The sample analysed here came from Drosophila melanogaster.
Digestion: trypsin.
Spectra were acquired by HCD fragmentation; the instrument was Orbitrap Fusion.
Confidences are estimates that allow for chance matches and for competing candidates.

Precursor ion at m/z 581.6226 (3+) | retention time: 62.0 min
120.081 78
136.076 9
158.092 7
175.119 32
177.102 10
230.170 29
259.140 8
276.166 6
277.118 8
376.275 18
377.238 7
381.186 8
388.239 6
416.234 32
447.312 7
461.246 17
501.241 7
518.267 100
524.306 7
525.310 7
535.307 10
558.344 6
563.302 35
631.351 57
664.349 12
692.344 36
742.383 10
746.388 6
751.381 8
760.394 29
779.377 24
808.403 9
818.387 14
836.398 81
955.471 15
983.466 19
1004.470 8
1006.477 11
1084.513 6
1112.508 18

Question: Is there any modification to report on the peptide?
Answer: Yes. Modification entry: a TMT 6/10/11-plex tag on the N-terminus.

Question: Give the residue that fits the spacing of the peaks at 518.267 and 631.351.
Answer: Observed difference: 113.084. Matching residue: leucine or isoleucine (L/I). Residue mass: 113.084.

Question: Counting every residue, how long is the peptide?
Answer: 14 residues long.

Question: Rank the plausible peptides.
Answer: (tmt)-GEFESGFELGGQTR 99%

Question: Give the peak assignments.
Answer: 175.119 y1; 276.166 y2; 461.246 y4; 518.267 y5; 631.351 y6; 760.394 y7; 416.234 b2; 563.302 b3; 692.344 b4; 779.377 b5; 836.398 b6; 983.466 b7; 1112.508 b8; 158.092 y1-NH3; 259.140 y2-NH3; 501.241 y5-NH3; 742.383 y7-H2O; 818.387 b6-H2O; 388.239 a2; 535.307 a3; 664.349 a4; 751.381 a5; 808.403 a6; 955.471 a7; 1084.513 a8; 277.118 internal EF; 120.081 imm F; 230.170 cleaved tag